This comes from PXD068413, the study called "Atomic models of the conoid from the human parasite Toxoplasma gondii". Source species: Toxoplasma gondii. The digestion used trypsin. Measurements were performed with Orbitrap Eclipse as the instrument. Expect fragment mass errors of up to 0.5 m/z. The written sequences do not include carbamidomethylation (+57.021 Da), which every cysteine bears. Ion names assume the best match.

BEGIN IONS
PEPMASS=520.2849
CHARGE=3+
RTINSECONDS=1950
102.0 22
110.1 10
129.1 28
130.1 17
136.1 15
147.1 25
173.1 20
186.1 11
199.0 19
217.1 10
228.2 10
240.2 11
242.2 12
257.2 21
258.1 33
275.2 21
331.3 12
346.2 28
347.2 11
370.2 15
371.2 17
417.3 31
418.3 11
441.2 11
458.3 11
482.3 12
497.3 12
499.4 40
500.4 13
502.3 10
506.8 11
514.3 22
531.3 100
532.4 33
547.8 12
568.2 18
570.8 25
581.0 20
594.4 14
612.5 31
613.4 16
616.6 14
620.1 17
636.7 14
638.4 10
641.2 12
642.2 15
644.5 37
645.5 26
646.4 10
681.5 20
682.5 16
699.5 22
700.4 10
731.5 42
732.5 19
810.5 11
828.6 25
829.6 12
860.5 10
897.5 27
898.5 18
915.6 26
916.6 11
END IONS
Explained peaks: 129.1 = y1-H2O, 147.1 = y1, 242.2 = b2, 275.2 = y2, 346.2 = y3, 417.3 = y4, 418.3 = y4 isotope, 458.3 = b8++, 482.3 = b4-NH3, 499.4 = b4, 500.4 = b4 isotope, 531.3 = y5, 532.4 = y5 isotope, 594.4 = b5-H2O, 612.5 = b5, 613.4 = b5 isotope, 644.5 = y6, 681.5 = b6-H2O, 699.5 = b6, 700.4 = b6 isotope, 731.5 = y7, 732.5 = y7 isotope, 810.5 = b7-H2O, 828.6 = b7, 829.6 = b7 isotope, 860.5 = y8, 897.5 = b8-H2O, 898.5 = b8-H2O isotope, 915.6 = b8, 916.6 = b8 isotope
Suggested sequence: KLQELSESLNAAQK
ID confidence: 0.99
Lower-ranked matches: n/a
Modified residues: none
Theoretical neutral mass: 1557.8362 Da
Mass error: -2.2 ppm
Matched intensity: 58%
Bonds covered: 11 of 13
Taxon: Toxoplasma gondii
Measured neutral mass: 1557.833 Da
Order not fixed by the main ion series: K1-L2, Q3-E4